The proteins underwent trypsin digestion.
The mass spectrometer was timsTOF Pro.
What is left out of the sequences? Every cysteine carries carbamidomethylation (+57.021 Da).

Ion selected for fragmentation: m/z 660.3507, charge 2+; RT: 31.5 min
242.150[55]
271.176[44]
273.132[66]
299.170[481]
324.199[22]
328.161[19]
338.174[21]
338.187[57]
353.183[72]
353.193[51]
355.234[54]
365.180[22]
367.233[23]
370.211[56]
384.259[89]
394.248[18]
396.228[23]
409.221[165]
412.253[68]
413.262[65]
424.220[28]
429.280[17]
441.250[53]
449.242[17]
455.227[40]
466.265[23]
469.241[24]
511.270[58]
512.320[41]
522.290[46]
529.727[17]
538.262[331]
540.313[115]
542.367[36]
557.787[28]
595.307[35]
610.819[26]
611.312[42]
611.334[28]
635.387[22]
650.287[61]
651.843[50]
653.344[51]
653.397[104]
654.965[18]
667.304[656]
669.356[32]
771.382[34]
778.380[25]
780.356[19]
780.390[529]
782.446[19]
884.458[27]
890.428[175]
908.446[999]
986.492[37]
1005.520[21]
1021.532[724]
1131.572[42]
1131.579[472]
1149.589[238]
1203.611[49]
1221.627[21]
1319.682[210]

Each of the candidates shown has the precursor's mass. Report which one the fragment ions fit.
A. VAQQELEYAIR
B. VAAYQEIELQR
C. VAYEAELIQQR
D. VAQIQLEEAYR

Selected: D, VAQIQLEEAYR.

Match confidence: very high, 99%
Peak assignments: {"y2": 338.187, "y3": 409.221, "y4": 538.262, "y5": 667.304, "y6": 780.390, "y7": 908.446, "y8": 1021.532, "y8^2+": 511.270, "y9": 1149.589, "y10^2+": 610.819, "b3": 299.170, "b4": 412.253, "b5": 540.313, "b6": 653.397, "b7": 782.446, "y7-H2O": 890.428, "y9-H2O": 1131.579, "y10-NH3": 1203.611, "b4-H2O": 394.248, "b6-H2O": 635.387, "a3": 271.176, "a4": 384.259, "a5": 512.320, "precursor-NH3^2+": 651.843, "internal QI": 242.150, "internal IQL": 355.234, "internal QIQ": 370.211}